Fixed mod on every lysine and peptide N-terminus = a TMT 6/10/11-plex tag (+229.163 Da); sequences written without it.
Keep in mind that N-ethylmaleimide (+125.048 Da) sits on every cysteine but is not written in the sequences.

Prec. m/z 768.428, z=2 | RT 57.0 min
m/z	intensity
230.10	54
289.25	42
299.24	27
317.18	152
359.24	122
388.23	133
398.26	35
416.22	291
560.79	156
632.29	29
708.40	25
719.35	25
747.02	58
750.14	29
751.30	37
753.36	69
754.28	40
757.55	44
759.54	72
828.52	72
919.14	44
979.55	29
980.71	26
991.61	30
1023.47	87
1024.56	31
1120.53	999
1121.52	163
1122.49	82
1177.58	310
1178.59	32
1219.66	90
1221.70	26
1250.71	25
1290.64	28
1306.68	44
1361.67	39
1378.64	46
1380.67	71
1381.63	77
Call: SVPPFAYADIAR
Confidence in the match: 99%
Calculated monoisotopic mass: 1534.8347 Da | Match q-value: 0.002 | Protein match: GDH/6PGL endoplasmic bifunctional protein (H6pd, Q8CFX1) | Position in protein: 140-151 | Taxon: Mus musculus | Measured neutral mass: 1534.841 Da | Cleavage: one end was not made by the enzyme
Fragment assignments: a(1) = 289.25 | b(1) = 317.18 | y(3) = 359.24 | a(2) = 388.23 | b(2)-H2O = 398.26 | b(2) = 416.22 | y(10)(2+) = 560.79 | y(6) = 708.40 | b(5) = 757.55 | parent-H2O(2+) = 759.54 | b(6) = 828.52 | b(7) = 991.61 | y(9) = 1023.47 | y(9)+i = 1024.56 | y(10) = 1120.53 | y(10)+i = 1121.52 | b(9) = 1177.58 | b(9)+i = 1178.59 | y(11) = 1219.66 | b(10) = 1290.64 | b(11) = 1361.67

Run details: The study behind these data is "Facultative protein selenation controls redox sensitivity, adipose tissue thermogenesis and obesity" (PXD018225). Sample source (organism): Mus musculus. The peptides result from digestion with trypsin. Spectra were acquired by CID fragmentation; the instrument was LTQ Orbitrap Velos. MS2 resolution: low (0.5 m/z tolerance).